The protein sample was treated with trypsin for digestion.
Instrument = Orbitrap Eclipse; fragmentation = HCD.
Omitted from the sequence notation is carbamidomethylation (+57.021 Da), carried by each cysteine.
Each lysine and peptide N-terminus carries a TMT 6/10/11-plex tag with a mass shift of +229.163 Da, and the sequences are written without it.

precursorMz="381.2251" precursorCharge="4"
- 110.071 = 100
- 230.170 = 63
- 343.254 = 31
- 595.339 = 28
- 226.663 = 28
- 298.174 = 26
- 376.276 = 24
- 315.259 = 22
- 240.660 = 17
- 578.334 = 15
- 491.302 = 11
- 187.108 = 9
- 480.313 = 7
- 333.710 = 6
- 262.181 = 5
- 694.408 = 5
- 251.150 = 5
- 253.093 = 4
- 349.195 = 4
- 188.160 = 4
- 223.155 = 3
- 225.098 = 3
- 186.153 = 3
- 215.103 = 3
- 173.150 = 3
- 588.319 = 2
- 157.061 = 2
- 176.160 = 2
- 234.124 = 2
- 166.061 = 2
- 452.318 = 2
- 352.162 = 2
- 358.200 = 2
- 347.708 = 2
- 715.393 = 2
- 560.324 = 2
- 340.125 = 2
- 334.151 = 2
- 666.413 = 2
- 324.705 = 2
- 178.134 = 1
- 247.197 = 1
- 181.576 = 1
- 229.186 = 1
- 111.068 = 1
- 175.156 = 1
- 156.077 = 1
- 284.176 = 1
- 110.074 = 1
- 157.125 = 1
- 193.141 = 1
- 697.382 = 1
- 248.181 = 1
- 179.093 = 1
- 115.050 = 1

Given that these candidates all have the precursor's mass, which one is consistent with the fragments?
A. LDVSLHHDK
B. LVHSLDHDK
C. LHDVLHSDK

Answer: C

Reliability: very strong
Ions assigned: 376.276 -> y1, 491.302 -> y2, 578.334 -> y3, 715.393 -> y4, 358.200 -> y4 2+, 343.254 -> b1, 480.313 -> b2, 240.660 -> b2 2+, 595.339 -> b3, 298.174 -> b3 2+, 694.408 -> b4, 347.708 -> b4 2+, 560.324 -> y3-H2O, 697.382 -> y4-H2O, 349.195 -> y4-H2O 2+, 315.259 -> a1, 452.318 -> a2, 666.413 -> a4, 187.108 -> DV-CO internal, 215.103 -> DV internal, 223.155 -> LH-CO internal, 225.098 -> HS internal, 251.150 -> LH internal, 253.093 -> HD internal, 340.125 -> HSD internal, 352.162 -> HDV internal, 110.071 -> imm. H, 230.170 -> tag ion